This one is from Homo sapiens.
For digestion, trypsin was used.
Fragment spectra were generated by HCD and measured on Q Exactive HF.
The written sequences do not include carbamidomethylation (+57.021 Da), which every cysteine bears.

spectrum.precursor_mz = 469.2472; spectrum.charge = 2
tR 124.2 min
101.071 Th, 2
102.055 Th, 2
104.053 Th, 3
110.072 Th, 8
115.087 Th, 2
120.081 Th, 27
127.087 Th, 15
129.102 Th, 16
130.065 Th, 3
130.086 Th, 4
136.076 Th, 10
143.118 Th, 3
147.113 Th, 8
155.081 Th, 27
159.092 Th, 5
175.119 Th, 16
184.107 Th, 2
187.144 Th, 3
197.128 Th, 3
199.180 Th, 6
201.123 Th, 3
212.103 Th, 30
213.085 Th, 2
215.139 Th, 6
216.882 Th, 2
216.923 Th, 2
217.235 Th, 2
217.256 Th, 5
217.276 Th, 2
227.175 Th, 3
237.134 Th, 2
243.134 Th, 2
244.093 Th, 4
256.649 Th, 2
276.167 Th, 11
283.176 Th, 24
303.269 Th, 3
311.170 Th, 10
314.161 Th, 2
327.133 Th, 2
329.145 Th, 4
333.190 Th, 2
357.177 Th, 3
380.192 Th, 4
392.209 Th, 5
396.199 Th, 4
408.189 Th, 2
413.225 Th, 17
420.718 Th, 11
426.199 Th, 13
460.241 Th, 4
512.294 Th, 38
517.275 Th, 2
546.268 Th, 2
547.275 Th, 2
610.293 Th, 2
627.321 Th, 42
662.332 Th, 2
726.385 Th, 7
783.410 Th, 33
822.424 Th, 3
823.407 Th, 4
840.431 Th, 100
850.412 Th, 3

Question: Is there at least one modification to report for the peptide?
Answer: No modification to report.

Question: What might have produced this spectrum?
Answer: PGGVDVHTR 0.99

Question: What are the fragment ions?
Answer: imm(H) (110.07) | a2 (127.09) | b2 (155.08) | y1 (175.12) | a3 (184.11) | b3 (212.10) | int. VH (237.13) | y4(2+) (256.65) | y2 (276.17) | a4 (283.18) | b4 (311.17) | y5(2+) (314.16) | int. GGVD (329.15) | y7(2+) (392.21) | y3-17 (396.20) | b5-18 (408.19) | y3 (413.23) | y8(2+) (420.72) | b5 (426.20) | precursor-18(2+) (460.24) | y4 (512.29) | y5-17 (610.29) | y5 (627.32) | b7 (662.33) | y6 (726.39) | y7 (783.41) | y8-18 (822.42) | y8-17 (823.41) | y8 (840.43)